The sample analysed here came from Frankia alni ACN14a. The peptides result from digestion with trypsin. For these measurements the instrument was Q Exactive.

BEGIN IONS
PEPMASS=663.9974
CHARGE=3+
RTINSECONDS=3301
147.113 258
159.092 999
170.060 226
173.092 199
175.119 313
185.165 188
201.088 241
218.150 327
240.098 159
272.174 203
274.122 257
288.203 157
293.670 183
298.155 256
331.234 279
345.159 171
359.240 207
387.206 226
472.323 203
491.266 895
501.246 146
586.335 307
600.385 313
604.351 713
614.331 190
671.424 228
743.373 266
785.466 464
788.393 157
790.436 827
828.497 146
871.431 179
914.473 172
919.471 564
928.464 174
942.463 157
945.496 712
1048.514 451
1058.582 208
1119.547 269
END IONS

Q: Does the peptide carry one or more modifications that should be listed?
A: Yes, this peptide carries carbamidomethylation on C13.

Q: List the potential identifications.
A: WKGEIEQAEEWLC(+57.02)LAK, probability 99%

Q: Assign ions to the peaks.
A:
| m/z | ion |
|---|---|
| 147.113 | y1 |
| 218.150 | y2 |
| 331.234 | y3 |
| 491.266 | y4 |
| 604.351 | y5 |
| 790.436 | y6 |
| 919.471 | y7 |
| 1048.514 | y8 |
| 1119.547 | y9 |
| 501.246 | b4 |
| 614.331 | b5 |
| 743.373 | b6 |
| 871.431 | b7 |
| 942.463 | b8 |
| 387.206 | y6-NH3 2+ |
| 298.155 | b2-NH3 |
| 586.335 | a5 |
| 914.473 | a8 |
| 173.092 | int(AE-CO) |
| 201.088 | int(AE) |
| 274.122 | int(LC(+57.02)) |
| 345.159 | int(C(+57.02)LA) |
| 159.092 | imm(W) |

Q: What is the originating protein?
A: Divalent cation tolerance protein (FRAAL2149, Q0RNT8), residues 48 to 63.

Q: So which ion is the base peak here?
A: The m/z 159.092 peak is imm(W), meaning the immonium ion of tryptophan.

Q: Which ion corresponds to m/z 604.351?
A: m/z 604.351: y5, the last 5 residues (LCLAK), charge 1+.

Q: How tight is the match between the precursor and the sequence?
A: The mass error is +1.9 ppm, as the calculated m/z is 663.9961.